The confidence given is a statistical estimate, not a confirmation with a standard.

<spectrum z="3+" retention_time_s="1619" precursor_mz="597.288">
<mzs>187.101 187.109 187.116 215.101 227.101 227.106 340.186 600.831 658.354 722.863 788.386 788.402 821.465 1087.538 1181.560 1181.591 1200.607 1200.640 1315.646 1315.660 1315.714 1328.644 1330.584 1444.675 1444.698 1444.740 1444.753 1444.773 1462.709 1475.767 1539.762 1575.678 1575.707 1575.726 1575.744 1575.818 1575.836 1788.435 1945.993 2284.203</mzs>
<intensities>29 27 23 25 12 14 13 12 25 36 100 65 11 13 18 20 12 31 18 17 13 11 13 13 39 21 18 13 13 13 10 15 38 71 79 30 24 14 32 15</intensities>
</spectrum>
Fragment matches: 187.109 = a2; 215.101 = b2; 600.831 = y10++; 658.354 = y11++; 722.863 = y12++; 788.386 = y13++; 1200.640 = y10; 1315.660 = y11; 1444.698 = y12; 1575.744 = y13
Shortlist:
1) DVMEDAVEDRLDRNL | 90%
Calculated mass: 1788.8312 Da; Intensity explained: 38%; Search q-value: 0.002; Protein match: Syntaxin-binding protein 2 (STXBP2, Q15833); Protein positions: 481-495; Neutral mass: 1788.842 Da; Order taken from the database: D1-V2, A6-L15

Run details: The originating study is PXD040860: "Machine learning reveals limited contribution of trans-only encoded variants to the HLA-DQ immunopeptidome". The sample under study is from Homo sapiens. Sample details: run type: fraction series; strain: IHW09063; material: HLA-homozygous B lymphoblastoid cells; medium: RPMI with 15% fetal bovine serum and sodium pyruvate; extract: HLA-DQ-bound peptides (SPVL3 antibody affinity eluate); fraction: RP-HPLC fraction 22. Protease treatment was omitted before the peptides were measured. Note that the instrument was TripleTOF 5600.